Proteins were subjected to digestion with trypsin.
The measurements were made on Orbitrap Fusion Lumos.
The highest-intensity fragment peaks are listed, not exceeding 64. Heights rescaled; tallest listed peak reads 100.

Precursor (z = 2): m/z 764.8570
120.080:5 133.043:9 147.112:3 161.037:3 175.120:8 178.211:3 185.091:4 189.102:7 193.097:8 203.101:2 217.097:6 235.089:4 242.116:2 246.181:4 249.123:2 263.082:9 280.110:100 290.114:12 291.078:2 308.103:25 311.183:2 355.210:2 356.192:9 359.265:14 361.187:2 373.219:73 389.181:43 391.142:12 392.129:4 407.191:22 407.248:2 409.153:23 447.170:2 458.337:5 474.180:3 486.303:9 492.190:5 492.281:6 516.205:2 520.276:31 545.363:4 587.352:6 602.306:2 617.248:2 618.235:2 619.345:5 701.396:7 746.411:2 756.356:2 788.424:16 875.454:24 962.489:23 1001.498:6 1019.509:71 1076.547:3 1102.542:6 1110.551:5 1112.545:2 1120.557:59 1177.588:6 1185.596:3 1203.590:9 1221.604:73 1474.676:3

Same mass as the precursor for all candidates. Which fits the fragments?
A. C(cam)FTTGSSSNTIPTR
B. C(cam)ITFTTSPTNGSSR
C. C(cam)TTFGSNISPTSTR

C(cam)FTTGSSSNTIPTR, candidate A. Looking at matched b and y ions, we get 13 for A, 1 for B and 4 for C.

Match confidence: 99%
What each peak is:
| m/z | ion |
|---|---|
| 120.080 | Imm-F |
| 133.043 | a1 |
| 175.120 | y1 |
| 185.091 | internal TT-H2O |
| 203.101 | internal TT |
| 249.123 | internal FT |
| 280.110 | a2 |
| 308.103 | b2 |
| 355.210 | y3-H2O |
| 356.192 | y3-NH3 |
| 373.219 | y3 |
| 391.142 | b3-H2O |
| 407.191 | internal FTTG |
| 409.153 | b3 |
| 486.303 | y4 |
| 492.190 | b4-H2O |
| 587.352 | y5 |
| 602.306 | y12-H2O²⁺ |
| 701.396 | y6 |
| 788.424 | y7 |
| 875.454 | y8 |
| 962.489 | y9 |
| 1001.498 | y10-H2O |
| 1019.509 | y10 |
| 1102.542 | y11-H2O |
| 1120.557 | y11 |
| 1203.590 | y12-H2O |
| 1221.604 | y12 |